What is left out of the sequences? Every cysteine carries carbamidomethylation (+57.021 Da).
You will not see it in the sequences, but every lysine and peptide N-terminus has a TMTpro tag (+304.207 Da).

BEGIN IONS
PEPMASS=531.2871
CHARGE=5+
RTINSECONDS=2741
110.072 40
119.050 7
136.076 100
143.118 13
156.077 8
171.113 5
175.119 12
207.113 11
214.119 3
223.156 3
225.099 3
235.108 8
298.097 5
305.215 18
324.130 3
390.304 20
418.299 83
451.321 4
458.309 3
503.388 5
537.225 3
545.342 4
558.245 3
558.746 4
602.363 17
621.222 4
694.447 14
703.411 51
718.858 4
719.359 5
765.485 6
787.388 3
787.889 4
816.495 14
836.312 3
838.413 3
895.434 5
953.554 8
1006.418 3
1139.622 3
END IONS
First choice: LLYAVNTHCHADHITGSGLLR (99%)
Molecular formula: C110[13C]7H187N33[15N]2O33S
Calculated monoisotopic mass: 2651.3927 Da
Matched intensity: 90%
Cleavages seen: 13 of 20
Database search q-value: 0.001
Organism: Homo sapiens
Residues the ladder does not order: L2-Y3, V5-T7, C9-H10, A11-D12, G18-L20
Assigned peaks: 110.072: immonium H, 136.076: immonium Y, 143.118: int(AV-CO), 171.113: int(AV), 175.119: y1, 207.113: int(YA-CO), 214.119: int(VN), 235.108: int(YA), 298.097: int(HC), 305.215: whole tag, 324.130: int(HAD), 390.304: a1, 418.299: b1, 458.309: y4, 503.388: a2, 545.342: y5, 602.363: y6, 694.447: b3, 703.411: y7, 718.858: y13²⁺, 719.359: y13²⁺+i, 765.485: b4, 787.388: y14²⁺, 787.889: y14²⁺+i, 816.495: y8, 953.554: y9, 1139.622: y11

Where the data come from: The biological material was derived from Homo sapiens. Recorded for this sample: material: cells; health: childhood B cell precursor acute lymphoblastic leukemia; extract: soluble protein after heat treatment; fraction: 55. The enzyme used for digestion was trypsin. Run on Q Exactive HF, fragmented with HCD.